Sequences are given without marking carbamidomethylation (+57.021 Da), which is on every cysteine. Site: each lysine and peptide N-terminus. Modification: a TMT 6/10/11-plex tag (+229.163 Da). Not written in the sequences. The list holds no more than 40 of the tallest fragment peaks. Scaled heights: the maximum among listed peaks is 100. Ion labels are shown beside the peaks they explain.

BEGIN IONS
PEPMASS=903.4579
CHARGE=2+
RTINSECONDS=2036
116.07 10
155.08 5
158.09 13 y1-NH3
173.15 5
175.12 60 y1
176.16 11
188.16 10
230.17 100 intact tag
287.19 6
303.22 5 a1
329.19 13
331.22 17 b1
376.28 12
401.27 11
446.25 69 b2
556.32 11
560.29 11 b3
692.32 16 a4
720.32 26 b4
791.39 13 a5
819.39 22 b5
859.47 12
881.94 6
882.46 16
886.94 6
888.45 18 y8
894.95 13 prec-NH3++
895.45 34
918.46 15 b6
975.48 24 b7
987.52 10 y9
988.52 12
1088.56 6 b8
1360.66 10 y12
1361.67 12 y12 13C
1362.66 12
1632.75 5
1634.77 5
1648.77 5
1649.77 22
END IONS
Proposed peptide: TDNCVVGIQANTER
Match confidence: 99%
Precursor error: +4.0 ppm; Matched intensity: 67%; Cleavages seen: 9 of 13; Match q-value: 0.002

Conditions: Species sampled: Mus musculus. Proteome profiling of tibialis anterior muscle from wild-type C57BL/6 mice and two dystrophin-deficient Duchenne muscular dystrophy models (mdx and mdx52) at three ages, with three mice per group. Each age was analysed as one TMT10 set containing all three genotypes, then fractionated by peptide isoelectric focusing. The sample: strain: C57BL/6 background; material: tibialis anterior muscle; health: mixed: healthy and Duchenne muscular dystrophy models; time: 16 weeks of age; multiplexed genotypes: wild type, mdx, mdx52 (3 mice each); fraction: IEF fraction 35. Cleaved with trypsin. Spectra were recorded on Q Exactive using HCD fragmentation.